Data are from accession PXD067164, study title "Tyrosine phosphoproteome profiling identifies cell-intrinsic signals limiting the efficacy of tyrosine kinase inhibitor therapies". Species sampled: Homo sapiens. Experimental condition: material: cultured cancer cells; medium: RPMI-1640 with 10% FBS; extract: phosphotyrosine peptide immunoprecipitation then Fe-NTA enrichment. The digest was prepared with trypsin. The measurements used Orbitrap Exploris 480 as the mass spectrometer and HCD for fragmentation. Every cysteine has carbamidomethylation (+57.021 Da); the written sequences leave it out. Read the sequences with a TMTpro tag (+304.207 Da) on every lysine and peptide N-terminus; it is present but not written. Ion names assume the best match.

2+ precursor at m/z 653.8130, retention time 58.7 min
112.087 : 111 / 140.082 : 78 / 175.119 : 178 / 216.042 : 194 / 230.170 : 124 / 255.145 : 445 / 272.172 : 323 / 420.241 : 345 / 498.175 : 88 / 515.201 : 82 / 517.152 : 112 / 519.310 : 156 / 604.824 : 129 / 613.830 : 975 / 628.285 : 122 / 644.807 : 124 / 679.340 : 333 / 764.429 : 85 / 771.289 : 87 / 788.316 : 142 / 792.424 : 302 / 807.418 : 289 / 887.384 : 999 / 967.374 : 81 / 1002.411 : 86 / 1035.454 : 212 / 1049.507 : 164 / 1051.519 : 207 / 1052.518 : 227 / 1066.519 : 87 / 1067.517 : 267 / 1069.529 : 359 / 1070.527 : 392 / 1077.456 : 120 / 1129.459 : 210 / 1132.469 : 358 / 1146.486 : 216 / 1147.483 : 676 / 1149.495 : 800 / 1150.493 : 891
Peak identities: 175.12 y1, 272.17 y2, 515.20 y3, 628.29 y4, 788.32 y5, 887.38 y6, 420.24 b1, 519.31 b2, 679.34 b3, 792.42 b4, 1035.45 b5, 255.15 y2-NH3, 498.18 y3-NH3, 771.29 y5-NH3, 764.43 a4, 604.82 prec-H3PO4 2+, 644.81 prec-H2O 2+, 517.15 internal CLY[Phospho], 112.09 immonium R-NH3, 216.04 immonium Y(ph)
Top hit: DVCLY[Phospho]PR
Posterior probability: 99%
Modified residues: phosphorylation on Y5; Precursor mass error: +0.1 ppm; Matched intensity: 41%; Backbone bonds with an ion: 6 of 6; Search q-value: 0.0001; Protein match: Asparagine--tRNA ligase, cytoplasmic (NARS1, O43776); Position in protein: 535-541; Measured neutral mass: 1305.611 Da